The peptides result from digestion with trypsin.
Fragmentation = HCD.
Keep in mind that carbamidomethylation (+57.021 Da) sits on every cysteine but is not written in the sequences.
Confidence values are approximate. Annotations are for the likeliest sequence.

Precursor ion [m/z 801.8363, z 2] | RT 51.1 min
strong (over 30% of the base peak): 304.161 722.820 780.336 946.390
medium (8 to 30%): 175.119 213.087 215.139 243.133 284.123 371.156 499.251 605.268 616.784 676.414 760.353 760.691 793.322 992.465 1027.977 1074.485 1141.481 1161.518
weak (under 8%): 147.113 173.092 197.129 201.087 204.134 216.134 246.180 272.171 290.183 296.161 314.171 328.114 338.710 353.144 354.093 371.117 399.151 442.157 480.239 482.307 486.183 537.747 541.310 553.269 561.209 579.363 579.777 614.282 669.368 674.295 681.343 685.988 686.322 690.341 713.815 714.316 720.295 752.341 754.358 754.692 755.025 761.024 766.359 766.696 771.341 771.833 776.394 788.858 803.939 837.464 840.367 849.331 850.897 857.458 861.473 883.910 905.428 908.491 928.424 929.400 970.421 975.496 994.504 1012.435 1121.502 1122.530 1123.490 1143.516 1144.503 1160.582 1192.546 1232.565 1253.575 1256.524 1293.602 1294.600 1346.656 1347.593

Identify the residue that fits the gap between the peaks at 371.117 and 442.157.
Observed difference: 71.040. Matching residue: alanine (A). Residue mass: 71.037.

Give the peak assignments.
175.119: y1
213.087: internal PD
216.134: internal SK
284.123: internal PDA
304.161: y2
371.117: b3
371.156: internal PDAS
442.157: b4
499.251: internal PDASK
537.747: y8++
605.268: y4
616.784: y10++
674.295: y11++
713.815: y12-H2O++
714.316: y12-H2O++ iso1
720.295: y5
722.820: y12++
793.322: prec-NH3++
849.331: y6
946.390: y7
1074.485: y8
1143.516: y9-H2O
1161.518: y9
1232.565: y10
1347.593: y11

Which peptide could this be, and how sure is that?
{"[Carbamyl]-DPDASKPEDWDER": "99%"}

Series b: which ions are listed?
b3 and b4.

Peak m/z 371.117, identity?
m/z 371.117: b3, the first 3 residues (DPD), charge 1+.

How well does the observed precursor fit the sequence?
Theoretical m/z 801.8370; mass error -0.8 ppm.